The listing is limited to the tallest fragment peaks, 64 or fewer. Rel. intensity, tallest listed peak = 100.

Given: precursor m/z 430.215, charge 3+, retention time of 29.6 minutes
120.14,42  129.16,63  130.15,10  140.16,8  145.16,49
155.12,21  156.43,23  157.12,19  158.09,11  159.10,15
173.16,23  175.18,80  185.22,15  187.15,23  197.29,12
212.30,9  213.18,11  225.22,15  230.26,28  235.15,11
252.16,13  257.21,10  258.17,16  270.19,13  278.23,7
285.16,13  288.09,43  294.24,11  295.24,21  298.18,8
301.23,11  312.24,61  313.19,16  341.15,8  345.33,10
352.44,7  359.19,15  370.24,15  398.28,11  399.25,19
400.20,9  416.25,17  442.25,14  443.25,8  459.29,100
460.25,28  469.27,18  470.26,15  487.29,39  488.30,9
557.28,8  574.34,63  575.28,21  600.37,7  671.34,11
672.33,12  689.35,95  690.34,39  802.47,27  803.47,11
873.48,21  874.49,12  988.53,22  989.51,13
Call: KTADALDDFHR
Certainty: 99%
Modifications: none
Chemical formula: C55H85N17O19
Share of listed intensity explained: 62%
Bond coverage: 8 of 10
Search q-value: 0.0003
Source protein: Acetyl-CoA carboxylase, putative (Tb08.10K10.720, Q57YR7)
Residues: 1877-1887
Observed mass: 1287.623 Da
Assigned peaks:
- 459.29: y3
- 689.35: y5
- 175.18: y1
- 574.34: y4
- 312.24: y2
- 120.14: imm F
- 690.34: y5 isotope
- 487.29: b5
- 460.25: y3 isotope
- 230.26: b2 or y3 2+
- 802.47: y6
- 988.53: y8
- 873.48: y7
- 575.28: y4 isotope
- 295.24: y2-NH3
- 399.25: b4-NH3
- 469.27: b5-H2O
- 416.25: b4
- 442.25: y3-NH3
- 989.51: y8 isotope
- 672.33: y5-NH3
- 874.49: y7 isotope
- 803.47: y6 isotope
- 213.18: b2-NH3
- 301.23: b3
- 294.24: y2-H2O
- 398.28: b4-H2O
- 235.15: b5-H2O 2+
- 345.33: y5 2+
- 488.30: b5 isotope
- 557.28: y4-NH3
- 600.37: b6

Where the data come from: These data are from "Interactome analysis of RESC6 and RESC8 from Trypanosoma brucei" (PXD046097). Sample origin: Trypanosoma brucei. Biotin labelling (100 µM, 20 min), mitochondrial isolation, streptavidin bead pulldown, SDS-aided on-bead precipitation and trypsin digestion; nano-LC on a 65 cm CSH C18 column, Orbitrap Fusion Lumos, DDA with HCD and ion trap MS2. Sample conditions: strain: procyclic form 29-13; material: mitochondrial extract; extract: streptavidin pulldown of biotinylated proteins; genotype: RESC8-TurboID, RESC14 RNAi. Proteins were digested with trypsin. These are HCD spectra acquired on Orbitrap Fusion Lumos. Fragment tolerance: 0.5 m/z.